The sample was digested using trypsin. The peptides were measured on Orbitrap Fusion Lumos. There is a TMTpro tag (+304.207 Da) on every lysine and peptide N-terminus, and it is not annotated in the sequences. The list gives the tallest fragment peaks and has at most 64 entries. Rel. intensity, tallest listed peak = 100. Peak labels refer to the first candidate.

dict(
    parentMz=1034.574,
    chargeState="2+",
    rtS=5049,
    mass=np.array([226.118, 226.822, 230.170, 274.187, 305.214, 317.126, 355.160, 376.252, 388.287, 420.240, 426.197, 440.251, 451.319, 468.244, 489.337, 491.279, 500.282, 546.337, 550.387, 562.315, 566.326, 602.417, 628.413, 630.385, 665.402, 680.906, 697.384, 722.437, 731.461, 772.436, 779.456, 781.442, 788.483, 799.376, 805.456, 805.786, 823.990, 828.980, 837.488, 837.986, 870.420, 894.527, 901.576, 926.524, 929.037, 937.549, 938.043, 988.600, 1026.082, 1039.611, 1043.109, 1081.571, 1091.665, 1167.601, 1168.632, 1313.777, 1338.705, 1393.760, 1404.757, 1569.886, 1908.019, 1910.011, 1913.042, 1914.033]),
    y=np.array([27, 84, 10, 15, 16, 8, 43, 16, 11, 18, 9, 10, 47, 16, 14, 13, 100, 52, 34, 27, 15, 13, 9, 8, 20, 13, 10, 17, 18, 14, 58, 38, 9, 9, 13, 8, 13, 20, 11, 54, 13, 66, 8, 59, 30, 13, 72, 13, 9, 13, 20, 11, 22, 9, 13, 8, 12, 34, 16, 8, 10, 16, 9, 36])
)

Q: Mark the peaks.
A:
mz,ion
274.187,y2
500.282,y4
1167.601,y11
376.252,b1
489.337,b2
602.417,b3
731.461,b4
788.483,b5
901.576,b6
988.600,b7
305.214,whole tag

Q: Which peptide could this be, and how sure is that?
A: ALLEGLSPLPSADPEVR (confidence 0.90)